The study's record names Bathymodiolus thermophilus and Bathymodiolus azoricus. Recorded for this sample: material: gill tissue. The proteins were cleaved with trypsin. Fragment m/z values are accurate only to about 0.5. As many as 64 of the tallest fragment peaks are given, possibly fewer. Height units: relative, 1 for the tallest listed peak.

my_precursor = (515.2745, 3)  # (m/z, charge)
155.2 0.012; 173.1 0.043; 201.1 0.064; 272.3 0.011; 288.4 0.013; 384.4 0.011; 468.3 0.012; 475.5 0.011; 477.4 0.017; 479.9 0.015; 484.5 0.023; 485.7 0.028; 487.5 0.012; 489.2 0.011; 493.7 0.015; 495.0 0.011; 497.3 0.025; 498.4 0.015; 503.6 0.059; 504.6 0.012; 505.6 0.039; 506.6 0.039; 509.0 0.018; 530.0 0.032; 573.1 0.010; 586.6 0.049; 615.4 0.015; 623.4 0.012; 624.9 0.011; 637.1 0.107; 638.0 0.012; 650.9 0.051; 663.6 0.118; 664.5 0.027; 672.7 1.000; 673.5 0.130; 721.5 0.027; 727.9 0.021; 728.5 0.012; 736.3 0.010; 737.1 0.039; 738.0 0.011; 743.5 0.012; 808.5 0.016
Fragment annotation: 672.7 -> y13^2, 663.6 -> y13-18^2 or b13^2, 637.1 -> y12^2, 586.6 -> y11^2, 173.1 -> a2, 737.1 -> y14^2, 530.0 -> y10^2, 721.5 -> y7
Proposed peptide: AEATIHISGADLFAK (confidence 99%)
Formula: C69H110N18O22
Theoretical neutral mass: 1542.8042 Da
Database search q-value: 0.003
Neutral mass: 1542.802 Da
Order not fixed by the main ion series: H6-S8, G9-K15